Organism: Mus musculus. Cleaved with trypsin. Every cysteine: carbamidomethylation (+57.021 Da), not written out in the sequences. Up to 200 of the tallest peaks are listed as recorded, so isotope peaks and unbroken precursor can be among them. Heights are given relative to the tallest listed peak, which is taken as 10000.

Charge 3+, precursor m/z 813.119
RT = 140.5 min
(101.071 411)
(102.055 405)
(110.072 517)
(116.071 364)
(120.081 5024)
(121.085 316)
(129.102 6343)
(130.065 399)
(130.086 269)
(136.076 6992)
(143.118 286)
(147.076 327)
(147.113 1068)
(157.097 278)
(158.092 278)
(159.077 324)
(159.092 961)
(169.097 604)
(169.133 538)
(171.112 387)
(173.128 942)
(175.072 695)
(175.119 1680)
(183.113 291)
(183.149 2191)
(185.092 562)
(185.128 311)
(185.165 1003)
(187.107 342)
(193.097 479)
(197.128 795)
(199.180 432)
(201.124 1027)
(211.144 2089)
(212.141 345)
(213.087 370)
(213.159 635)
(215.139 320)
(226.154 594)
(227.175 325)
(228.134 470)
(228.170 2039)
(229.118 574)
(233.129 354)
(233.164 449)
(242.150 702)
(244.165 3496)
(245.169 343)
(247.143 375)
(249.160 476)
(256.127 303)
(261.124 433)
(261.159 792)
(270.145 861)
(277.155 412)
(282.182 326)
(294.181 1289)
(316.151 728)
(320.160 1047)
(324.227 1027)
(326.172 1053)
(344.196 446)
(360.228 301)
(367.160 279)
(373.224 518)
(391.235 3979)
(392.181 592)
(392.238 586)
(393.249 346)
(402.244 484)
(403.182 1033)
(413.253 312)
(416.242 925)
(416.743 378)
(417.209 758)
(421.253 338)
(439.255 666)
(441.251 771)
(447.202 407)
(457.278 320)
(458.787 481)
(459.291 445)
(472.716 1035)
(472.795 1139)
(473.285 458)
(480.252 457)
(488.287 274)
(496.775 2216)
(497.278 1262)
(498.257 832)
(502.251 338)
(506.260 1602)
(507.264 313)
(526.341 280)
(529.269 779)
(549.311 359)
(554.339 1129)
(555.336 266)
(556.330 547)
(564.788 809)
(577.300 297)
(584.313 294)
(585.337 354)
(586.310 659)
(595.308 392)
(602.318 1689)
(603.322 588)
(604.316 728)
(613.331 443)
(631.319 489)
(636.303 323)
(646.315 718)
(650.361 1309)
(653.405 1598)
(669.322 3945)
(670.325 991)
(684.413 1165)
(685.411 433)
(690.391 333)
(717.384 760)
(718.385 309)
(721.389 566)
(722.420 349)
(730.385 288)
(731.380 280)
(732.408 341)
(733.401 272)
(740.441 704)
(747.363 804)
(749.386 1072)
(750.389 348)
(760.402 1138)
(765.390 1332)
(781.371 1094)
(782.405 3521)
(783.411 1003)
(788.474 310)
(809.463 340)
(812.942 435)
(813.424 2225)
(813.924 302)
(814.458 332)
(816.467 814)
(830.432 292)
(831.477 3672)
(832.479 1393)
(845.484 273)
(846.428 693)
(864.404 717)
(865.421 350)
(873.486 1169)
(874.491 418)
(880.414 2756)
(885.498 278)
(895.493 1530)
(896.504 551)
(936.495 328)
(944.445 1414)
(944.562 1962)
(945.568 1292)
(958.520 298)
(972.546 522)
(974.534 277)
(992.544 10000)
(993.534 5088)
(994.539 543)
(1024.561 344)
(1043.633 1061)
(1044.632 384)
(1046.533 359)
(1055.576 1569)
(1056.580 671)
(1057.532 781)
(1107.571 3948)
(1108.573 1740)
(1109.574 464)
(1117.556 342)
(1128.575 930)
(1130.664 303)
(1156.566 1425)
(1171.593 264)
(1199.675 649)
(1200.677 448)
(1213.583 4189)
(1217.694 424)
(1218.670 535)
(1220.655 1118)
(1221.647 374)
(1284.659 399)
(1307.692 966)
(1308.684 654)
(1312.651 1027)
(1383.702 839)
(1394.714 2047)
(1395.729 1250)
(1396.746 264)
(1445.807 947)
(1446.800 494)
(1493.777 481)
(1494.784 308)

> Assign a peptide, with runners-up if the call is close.
1. VKYPPVFLVSSLDPLLYDFPK, probability 0.99

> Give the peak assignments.
y(1) (147.113); y(2) (244.165); y(4) (506.260); y(5) (669.322); y(6) (782.405); y(7) (895.493); y(8) (992.544); y(8)++ (496.775); y(9) (1107.571); y(10) (1220.655); y(11) (1307.692); y(12) (1394.714); y(13) (1493.777); b(2) (228.170); b(3) (391.235); b(4) (488.287); b(5) (585.337); b(6) (684.413); b(7) (831.477); b(7)++ (416.242); b(8) (944.562); b(9) (1043.633); b(10) (1130.664); b(11) (1217.694); b(13) (1445.807); y(1)-H2O (129.102); y(1)-NH3 (130.086); y(2)-H2O (226.154); y(6)-NH3 (765.390); y(8)-H2O (974.534); y(10)-NH3++ (602.318); b(2)-NH3 (211.144); b(3)-H2O (373.224); b(11)-H2O (1199.675); internal SS-CO (147.076); internal VS-H2O (169.097); internal PV-CO (169.133); internal SL-CO (173.128); internal SS (175.072); internal SL-H2O (183.113); internal DP-CO (185.092); internal LV-CO (185.165); internal VS (187.107); internal PV (197.128); internal LL-CO (199.180); internal SL (201.124); internal DP (213.087); internal LV (213.159); internal LL (227.175); internal LD (229.118); internal YP-CO (233.129); internal FL-CO (233.164); internal VF (247.143); internal LY-CO (249.160); internal YP (261.124); internal FL (261.159); internal LY (277.155); internal PPV (294.181); internal SLD (316.151); internal PLL (324.227); internal LDP (326.172); internal PVF (344.196); internal VFL (360.228); internal LYD (392.181); internal SSLD (403.182); internal LDPL (439.255); internal PPVF (441.251); internal PVFL (457.278); internal PPVFLV (653.405); internal PLLYDF (749.386); imm. F (120.081); imm. Y (136.076); imm. F M+1 (121.085); y(2) M+1 (245.169); b(3) M+1 (392.238); b(7)++ M+1 (416.743); y(8)++ M+1 (497.278); y(4) M+1 (507.264); y(5) M+1 (670.325); b(6) M+1 (685.411); internal PLLYDF M+1 (750.389); y(6) M+1 (783.411); b(7) M+1 (832.479); y(7) M+1 (896.504); b(8) M+1 (945.568); b(9) M+1 (1044.632); y(9) M+1 (1108.573); y(9) M+2 (1109.574); b(11)-H2O M+1 (1200.677); y(11) M+1 (1308.684); y(12) M+1 (1395.729); b(13) M+1 (1446.800); y(13) M+1 (1494.784)

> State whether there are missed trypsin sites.
1 found, after K2.

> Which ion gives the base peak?
m/z 992.544 is labelled y(8), which refers to the last 8 residues (PLLYDFPK), charge 1+.

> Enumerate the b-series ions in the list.
b2, b3, b4, b5, b6, b7, b8, b9, b10, b11 and b13.